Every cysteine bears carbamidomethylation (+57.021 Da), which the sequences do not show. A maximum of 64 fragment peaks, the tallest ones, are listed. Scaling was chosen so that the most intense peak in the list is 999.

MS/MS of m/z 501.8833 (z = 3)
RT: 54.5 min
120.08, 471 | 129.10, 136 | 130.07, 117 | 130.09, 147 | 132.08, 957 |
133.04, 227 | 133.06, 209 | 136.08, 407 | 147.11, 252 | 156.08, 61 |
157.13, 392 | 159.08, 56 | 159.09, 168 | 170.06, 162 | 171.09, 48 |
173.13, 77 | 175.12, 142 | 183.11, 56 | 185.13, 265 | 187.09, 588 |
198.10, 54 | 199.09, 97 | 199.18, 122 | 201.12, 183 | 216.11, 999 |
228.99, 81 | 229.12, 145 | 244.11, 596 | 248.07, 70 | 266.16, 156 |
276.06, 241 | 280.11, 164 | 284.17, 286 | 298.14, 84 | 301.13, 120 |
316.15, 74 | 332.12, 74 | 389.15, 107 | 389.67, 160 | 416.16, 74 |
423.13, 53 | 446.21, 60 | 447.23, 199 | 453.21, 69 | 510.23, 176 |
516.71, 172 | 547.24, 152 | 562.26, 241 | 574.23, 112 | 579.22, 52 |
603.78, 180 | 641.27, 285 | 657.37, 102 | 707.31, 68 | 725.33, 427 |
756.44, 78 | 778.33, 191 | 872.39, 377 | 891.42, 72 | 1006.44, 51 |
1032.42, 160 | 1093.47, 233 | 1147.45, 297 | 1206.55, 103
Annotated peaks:
147.11 y1 +K
284.17 y2 +H
447.23 y3 +Y
562.26 y4 +D
725.33 y5 +Y
872.39 y6 +F
1032.42 y7 +C
516.71 y7^2
1147.45 y8 +D
574.23 y8^2
244.11 b2 +GW
129.10 y1-H2O
130.09 y1-NH3
266.16 y2-H2O
707.31 y5-H2O
216.11 a2
201.12 int. ID-CO
229.12 int. ID
248.07 int. DC-CO
276.06 int. DC
301.13 int. YH
389.15 int. IDC
423.13 int. DCF
579.22 int. YDYH
120.08 immonium F
133.04 immonium C(cam)
136.08 immonium Y
159.09 immonium W
Sequence: GWIDCFYDYHK, confident
Calculated mass: 1502.6289 Da; Backbone bonds with an ion: 9 of 10; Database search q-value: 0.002; Observed mass: 1502.628 Da

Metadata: Experimental condition: organism: Metallosphaera javensis and Candidatus Micrarchaeota ARM-1; material: whole cells; treatment: co-culture with symbiont ARM-1. The protease used was trypsin. Tandem mass spectra were obtained on Orbitrap Exploris 480 by means of HCD fragmentation.